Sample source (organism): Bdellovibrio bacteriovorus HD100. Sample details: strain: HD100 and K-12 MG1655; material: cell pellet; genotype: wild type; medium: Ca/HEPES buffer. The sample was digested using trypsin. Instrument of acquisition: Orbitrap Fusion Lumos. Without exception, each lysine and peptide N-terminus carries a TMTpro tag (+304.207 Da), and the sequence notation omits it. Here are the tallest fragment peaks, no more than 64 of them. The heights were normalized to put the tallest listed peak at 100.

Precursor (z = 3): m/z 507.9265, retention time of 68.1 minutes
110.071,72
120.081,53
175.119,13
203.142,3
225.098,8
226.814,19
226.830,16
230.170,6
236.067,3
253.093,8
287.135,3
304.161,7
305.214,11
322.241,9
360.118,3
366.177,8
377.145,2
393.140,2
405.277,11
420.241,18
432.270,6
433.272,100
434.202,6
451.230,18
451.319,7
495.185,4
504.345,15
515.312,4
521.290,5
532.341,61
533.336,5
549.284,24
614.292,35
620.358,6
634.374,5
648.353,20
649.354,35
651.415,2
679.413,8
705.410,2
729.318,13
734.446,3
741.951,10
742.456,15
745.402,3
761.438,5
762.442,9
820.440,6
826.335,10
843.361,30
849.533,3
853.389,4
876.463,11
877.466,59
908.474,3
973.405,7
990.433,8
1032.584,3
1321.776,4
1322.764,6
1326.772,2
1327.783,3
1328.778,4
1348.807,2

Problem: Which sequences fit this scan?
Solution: QVFNDYFER (confidence 0.99)

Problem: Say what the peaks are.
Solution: 120.081 = imm. F, 175.119 = y(1)+, 287.135 = y(2)-NH3+, 304.161 = y(2)+, 305.214 = tag ion, 377.145 = internal FND, 393.140 = internal NDY, 405.277 = a(1)+, 433.272 = b(1)+, 434.202 = y(3)-NH3+, 451.230 = y(3)+, 504.345 = a(2)+, 515.312 = b(2)-NH3+, 532.341 = b(2)+, 614.292 = y(4)+, 651.415 = a(3)+, 679.413 = b(3)+, 729.318 = y(5)+, 826.335 = y(6)-NH3+, 843.361 = y(6)+, 908.474 = b(5)+, 973.405 = y(7)-NH3+, 990.433 = y(7)+

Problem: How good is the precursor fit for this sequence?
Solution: Taking 507.9268 as the calculated m/z, the error equals -0.5 ppm.

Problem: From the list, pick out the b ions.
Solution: b1, b2, b3 and b5.

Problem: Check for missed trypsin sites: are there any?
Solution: No.

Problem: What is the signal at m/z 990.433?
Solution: The ion y(7)+ gives the peak at m/z 990.433; it corresponds to the last 7 residues (FNDYFER), charge 1+.